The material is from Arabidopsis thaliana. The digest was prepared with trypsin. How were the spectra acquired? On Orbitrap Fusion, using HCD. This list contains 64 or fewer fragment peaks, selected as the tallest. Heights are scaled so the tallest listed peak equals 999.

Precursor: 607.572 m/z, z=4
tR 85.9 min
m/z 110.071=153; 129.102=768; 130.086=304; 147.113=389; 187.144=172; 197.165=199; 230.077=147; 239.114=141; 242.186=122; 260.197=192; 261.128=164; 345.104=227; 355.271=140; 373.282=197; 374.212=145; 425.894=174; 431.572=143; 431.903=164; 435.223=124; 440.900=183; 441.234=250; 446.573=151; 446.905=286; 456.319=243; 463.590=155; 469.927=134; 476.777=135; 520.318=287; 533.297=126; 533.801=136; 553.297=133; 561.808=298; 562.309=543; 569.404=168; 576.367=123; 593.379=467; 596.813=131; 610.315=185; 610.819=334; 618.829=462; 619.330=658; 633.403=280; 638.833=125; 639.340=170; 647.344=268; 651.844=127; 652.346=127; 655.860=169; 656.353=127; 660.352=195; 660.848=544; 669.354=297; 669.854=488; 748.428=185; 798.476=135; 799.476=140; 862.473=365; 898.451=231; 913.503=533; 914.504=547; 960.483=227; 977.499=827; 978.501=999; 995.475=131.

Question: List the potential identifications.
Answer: KIITHPNFNGNTLDNDIM[+15.9949]LIK [0.99]

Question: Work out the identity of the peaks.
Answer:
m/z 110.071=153 immonium H; 129.102=768 y1-H2O; 130.086=304 y1-NH3; 147.113=389 y1; 187.144=172 y3 2+; 197.165=199 ?; 230.077=147 internal DN; 239.114=141 internal TH; 242.186=122 b2; 260.197=192 y2; 261.128=164 internal IM[+15.9949]; 345.104=227 internal DND; 355.271=140 b3; 373.282=197 y3; 374.212=145 internal IM[+15.9949]L; 425.894=174 ?; 431.572=143 ?; 431.903=164 ?; 435.223=124 ?; 440.900=183 ?; 441.234=250 ?; 446.573=151 b12 3+; 446.905=286 ?; 456.319=243 b4; 463.590=155 ?; 469.927=134 ?; 476.777=135 ?; 520.318=287 y4; 533.297=126 b9 2+; 533.801=136 b9 2+ M+1; 553.297=133 b10-NH3 2+; 561.808=298 b10 2+; 562.309=543 ?; 569.404=168 y5-CH4SO; 576.367=123 ?; 593.379=467 b5; 596.813=131 ?; 610.315=185 b11-NH3 2+; 610.819=334 ?; 618.829=462 b11 2+; 619.330=658 b11 2+ M+1; 633.403=280 y5; 638.833=125 ?; 639.340=170 ?; 647.344=268 ?; 651.844=127 ?; 652.346=127 ?; 655.860=169 ?; 656.353=127 ?; 660.352=195 b12-H2O 2+; 660.848=544 ?; 669.354=297 b12 2+; 669.854=488 ?; 748.428=185 y6; 798.476=135 y7-CH4SO; 799.476=140 ?; 862.473=365 y7; 898.451=231 ?; 913.503=533 y8-CH4SO; 914.504=547 y8-CH4SO M+1; 960.483=227 ?; 977.499=827 y8; 978.501=999 y8 M+1; 995.475=131 ?.

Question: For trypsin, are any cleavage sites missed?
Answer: Number missed: 1, directly after K1.